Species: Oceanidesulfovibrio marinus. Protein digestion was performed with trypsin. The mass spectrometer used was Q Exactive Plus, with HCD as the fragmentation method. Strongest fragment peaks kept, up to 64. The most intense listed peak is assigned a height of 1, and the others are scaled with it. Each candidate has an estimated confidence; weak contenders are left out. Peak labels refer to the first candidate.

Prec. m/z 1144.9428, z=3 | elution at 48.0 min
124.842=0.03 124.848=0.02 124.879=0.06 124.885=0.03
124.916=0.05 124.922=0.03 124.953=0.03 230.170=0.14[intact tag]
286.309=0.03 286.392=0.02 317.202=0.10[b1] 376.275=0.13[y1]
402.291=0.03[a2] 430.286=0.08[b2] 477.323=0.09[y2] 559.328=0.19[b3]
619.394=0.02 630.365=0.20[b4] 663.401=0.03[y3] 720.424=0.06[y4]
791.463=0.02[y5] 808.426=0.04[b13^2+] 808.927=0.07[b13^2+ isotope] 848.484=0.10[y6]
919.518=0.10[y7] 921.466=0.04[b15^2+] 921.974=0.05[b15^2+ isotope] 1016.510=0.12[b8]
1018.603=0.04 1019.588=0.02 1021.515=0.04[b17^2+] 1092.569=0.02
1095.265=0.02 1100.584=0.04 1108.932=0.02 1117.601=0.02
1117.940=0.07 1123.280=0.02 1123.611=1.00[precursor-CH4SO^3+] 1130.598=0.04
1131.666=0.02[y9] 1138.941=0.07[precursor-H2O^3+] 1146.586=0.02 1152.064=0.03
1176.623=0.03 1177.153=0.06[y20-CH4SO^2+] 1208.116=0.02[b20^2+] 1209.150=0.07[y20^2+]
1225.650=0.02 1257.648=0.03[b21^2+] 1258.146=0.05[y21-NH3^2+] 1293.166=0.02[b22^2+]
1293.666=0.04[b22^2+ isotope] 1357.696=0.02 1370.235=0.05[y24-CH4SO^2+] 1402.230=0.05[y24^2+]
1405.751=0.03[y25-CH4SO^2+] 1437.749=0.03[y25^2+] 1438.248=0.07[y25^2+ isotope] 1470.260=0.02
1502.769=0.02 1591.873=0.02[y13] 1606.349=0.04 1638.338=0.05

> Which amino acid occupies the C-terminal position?
Lysine (K)

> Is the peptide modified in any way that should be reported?
Yes: a TMT 6/10/11-plex tag on the N-terminus, oxidation on M18 and a TMT 6/10/11-plex tag on K28.

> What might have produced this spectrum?
[TMT6plex]-SIEAPSSDTQTIRPEAEM[Oxidation]LLVAGAGWTK[TMT6plex] (99%)

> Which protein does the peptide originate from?
Electron transfer flavoprotein subunit alpha (E8L03_08895, A0ABX6NFP0), residues 190 to 217 (shared; other genes: 1).

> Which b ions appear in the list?
b1, b2, b3, b4, b8, b13, b15, b17, b20, b21 and b22.

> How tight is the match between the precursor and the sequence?
From the calculated m/z, 1144.9410, an error of +1.6 ppm follows.